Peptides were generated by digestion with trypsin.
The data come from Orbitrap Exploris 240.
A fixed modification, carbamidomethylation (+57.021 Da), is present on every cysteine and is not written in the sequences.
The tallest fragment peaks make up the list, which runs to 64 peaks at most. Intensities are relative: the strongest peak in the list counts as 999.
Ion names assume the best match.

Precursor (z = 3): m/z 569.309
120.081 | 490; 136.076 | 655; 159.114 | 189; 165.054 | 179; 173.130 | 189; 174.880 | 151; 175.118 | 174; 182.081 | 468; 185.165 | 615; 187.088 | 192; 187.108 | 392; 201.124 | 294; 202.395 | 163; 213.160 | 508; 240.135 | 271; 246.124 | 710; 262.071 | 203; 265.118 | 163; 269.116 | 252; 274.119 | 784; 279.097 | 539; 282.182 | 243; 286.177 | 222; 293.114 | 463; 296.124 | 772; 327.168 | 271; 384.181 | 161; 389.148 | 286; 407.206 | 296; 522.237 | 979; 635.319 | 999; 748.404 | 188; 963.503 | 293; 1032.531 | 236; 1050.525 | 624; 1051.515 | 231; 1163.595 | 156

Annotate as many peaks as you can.
175.118: y_1 +R
407.206: y_3 +TM
522.237: y_4 +D
635.319: y_5 +I
748.404: y_6 +L
963.503: y_9 +GGT
1050.525: y_10 +S
1163.595: y_11 +L
1032.531: y_10-H2O
240.135: b_3-H2O
327.168: b_4-H2O
286.177: int SVV

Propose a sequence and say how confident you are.
GSISVVLSGGTLIDTMR
Estimated probability: 99%

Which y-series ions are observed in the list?
y1, y3, y4, y5, y6, y9, y10 and y11.

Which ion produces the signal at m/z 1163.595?
m/z 1163.595 is due to y_11, that is, the last 11 residues (LSGGTLIDTMR), charge 1+.